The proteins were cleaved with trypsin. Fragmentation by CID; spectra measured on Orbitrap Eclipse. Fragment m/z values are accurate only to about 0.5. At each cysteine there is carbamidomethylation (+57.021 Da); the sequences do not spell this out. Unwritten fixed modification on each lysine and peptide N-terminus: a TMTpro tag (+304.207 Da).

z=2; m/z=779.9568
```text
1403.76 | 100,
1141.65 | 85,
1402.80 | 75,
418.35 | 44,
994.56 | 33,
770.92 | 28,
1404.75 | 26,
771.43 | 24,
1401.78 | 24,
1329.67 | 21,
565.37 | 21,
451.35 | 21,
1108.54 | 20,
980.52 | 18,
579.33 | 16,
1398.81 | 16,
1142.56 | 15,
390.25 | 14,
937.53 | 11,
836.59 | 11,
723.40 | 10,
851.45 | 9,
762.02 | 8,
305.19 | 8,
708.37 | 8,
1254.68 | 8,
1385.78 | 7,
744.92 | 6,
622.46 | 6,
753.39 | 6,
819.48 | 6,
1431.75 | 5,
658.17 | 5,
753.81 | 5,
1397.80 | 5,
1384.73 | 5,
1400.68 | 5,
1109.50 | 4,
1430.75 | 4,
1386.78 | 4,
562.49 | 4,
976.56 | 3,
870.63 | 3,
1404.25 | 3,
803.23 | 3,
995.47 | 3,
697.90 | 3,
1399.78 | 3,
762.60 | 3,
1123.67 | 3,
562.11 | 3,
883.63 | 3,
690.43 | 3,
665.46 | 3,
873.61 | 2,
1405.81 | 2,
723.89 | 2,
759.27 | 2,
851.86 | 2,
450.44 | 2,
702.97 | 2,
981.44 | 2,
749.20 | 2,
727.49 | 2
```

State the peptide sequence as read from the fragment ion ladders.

A precursor at m/z 779.9568 with charge 2+ means a neutral mass of 1557.899 Da.

In the y series, reading runs from the C-terminus and begins at water plus a proton (19.018):
y1 451.35: +432.33 = K(+304.21)
y2 579.33: +127.98 = Q
y3 708.37: +129.04 = E
y4 836.59: +128.22 = Q
y5 937.53: +100.94 = T
y6 994.56: +57.03 = G
y7 1141.65: +147.09 = F
Interval from the last y ion to the full peptide (MH+): 417.26 = L/I with the terminal +304.21

b-ion series, N-terminus onward, starting at 1.007 (a proton):
b1 418.35: +417.34 = L/I with the terminal +304.21
b2 565.37: +147.02 = F
b3 622.46: +57.09 = G
b4 723.40: +100.94 = T
b5 851.45: +128.05 = Q
b6 980.52: +129.07 = E
b7 1108.54: +128.02 = Q
End of the b ladder to MH+ - H2O: 432.36 = K(+304.21)

IFGTQEQK matches; calculated mass 1557.901 Da. The ladders do not distinguish L from I.

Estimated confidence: 0.99
Matched peaks: 390.25 is a1, 418.35 is b1, 451.35 is y1, 565.37 is b2, 579.33 is y2, 622.46 is b3, 690.43 is y3-18, 708.37 is y3, 723.40 is b4, 770.92 is p-18(2+), 819.48 is y4-17, 836.59 is y4, 851.45 is b5, 937.53 is y5, 976.56 is y6-18, 980.52 is b6, 981.44 is b6+i, 994.56 is y6, 995.47 is y6+i, 1108.54 is b7, 1109.50 is b7+i, 1123.67 is y7-18, 1141.65 is y7, 1142.56 is y7+i